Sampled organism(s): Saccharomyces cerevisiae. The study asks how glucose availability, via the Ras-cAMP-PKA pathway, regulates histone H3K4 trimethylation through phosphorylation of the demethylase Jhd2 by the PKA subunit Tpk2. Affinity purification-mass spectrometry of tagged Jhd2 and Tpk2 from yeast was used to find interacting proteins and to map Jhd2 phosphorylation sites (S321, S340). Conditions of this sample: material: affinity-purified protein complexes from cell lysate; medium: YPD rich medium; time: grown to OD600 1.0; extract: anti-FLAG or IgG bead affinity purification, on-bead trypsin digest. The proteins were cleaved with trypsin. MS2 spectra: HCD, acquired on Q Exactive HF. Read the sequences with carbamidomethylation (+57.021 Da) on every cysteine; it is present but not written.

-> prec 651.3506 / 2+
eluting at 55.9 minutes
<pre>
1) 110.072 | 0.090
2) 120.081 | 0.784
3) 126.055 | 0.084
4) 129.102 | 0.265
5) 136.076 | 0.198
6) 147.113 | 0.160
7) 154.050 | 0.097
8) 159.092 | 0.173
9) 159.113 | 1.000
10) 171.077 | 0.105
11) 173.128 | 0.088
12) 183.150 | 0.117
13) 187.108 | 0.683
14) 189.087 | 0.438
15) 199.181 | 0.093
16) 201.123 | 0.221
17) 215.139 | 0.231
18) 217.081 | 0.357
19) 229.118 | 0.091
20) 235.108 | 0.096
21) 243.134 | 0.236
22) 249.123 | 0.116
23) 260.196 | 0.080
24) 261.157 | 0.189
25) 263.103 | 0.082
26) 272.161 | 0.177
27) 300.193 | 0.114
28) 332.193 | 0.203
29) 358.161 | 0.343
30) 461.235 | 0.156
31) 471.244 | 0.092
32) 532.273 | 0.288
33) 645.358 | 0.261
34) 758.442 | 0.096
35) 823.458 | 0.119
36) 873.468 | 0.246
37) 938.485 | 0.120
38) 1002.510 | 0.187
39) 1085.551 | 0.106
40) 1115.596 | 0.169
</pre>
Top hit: SVLEDIIAEANK
How sure: very high
Modified residues: none
Chemical formula: C56H96N14O21
Calculated mass: 1300.6874 Da
Mass error: -0.6 ppm
Explained intensity: 61%
Protein match: Histone-lysine N-methyltransferase, H3 lysine-36 specific (SET2, P46995)
Position in protein: 585-596
Residues whose order the peaks leave open: S1-V2
Explained peaks: y1 147.11, y2 261.16, y3 332.19, y4 461.24, y5 532.27, y6 645.36, y7 758.44, y8 873.47, y9 1002.51, y10 1115.60, b2 187.11, b3 300.19, y1-H2O 129.10, b8-H2O 823.46, a2 159.11, internal DI-CO 201.12, internal LE-CO 215.14, internal DI 229.12, internal LE 243.13, internal LED 358.16, internal LEDI 471.24